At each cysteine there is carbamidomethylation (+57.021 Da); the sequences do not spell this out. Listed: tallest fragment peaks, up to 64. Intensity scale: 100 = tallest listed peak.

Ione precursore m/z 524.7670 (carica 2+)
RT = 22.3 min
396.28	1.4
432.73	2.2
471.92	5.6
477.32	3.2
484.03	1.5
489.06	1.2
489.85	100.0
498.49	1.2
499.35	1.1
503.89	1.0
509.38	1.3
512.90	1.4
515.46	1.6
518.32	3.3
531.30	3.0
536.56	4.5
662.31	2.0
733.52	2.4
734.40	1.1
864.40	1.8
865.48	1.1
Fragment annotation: 531.30 = y7 | 662.31 = y8 +M | 733.52 = y9 +A | 432.73 = y10^2+ +M | 518.32 = b5 | 734.40 = y9 iso1
Top hit: ALMAMGAAGGAK
Conf.: 90%
Alternatives: -
Modifications: none; Theoretical neutral mass: 1047.5205 Da; Error: -1.0 ppm; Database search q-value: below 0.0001; From protein: Nickel import system ATP-binding protein NikD (B2M23_01780, A0AAC9QRR8); Protein positions: 156-167; Species: Eubacterium limosum; Stretches of unproven order: A1-L2, G6-K12

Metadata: Material from Eubacterium limosum was analysed. Anaerobic cultures harvested at OD600 0.45; cryogrinding, RIPA and urea/thiourea lysis, TCA precipitation, trypsin digestion; 2D LC (high-pH C18, 8 fractions, then low-pH C18) on Orbitrap Fusion with CID/ETD ion-trap MS2. The sample: strain: ATCC 8486; material: cells; medium: defined medium with 50 mM proline betaine; treatment: growth substrate proline betaine. The digestion used trypsin. Which instrument? Orbitrap Fusion. Fragment masses are of low resolution, good to about 0.5 m/z.